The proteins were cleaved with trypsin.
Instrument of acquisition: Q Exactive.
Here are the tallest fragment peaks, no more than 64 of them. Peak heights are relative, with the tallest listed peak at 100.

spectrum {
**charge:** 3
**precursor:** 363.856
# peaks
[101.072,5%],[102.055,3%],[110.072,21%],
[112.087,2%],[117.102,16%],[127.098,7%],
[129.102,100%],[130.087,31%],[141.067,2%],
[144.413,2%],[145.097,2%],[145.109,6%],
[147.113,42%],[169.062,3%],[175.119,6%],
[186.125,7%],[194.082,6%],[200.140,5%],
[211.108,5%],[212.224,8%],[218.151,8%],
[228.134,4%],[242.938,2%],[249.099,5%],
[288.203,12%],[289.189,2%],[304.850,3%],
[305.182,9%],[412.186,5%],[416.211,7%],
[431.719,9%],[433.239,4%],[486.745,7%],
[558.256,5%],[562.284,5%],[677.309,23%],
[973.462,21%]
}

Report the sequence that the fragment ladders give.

Charge 3+ and m/z 363.856 put the neutral mass of the precursor at 1088.546 Da.

y ions, from the C-terminus, starting at water plus a proton (19.018):
y1 147.113: +128.095 = K
y2 218.151: +71.038 = A
y3 305.182: +87.031 = S
y4 433.239: +128.057 = Q
y5 562.284: +129.045 = E
y6 677.309: +115.025 = D
Remainder from the last y ion to MH+: 412.24 = an unread stretch

Result: <gap 412.24>DEQSAK, incomplete where a mass is shown.

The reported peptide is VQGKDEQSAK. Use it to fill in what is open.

Gap 412.24 -> VQGK (412.243)
Whole peptide: calculated 1088.546 Da, measured 1088.546.

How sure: confident
Ions assigned: y1 147.113, y2 218.151, y3 305.182, y4 433.239, y5 562.284, y6 677.309, y8(2+) 431.719, b2 228.134, y1-18 129.102, y1-17 130.087, y4-17 416.211, y9-17 973.462, y9-18(2+) 486.745, b2-17 211.108, a2 200.140, internal GK 186.125, imm Q 101.072, imm E 102.055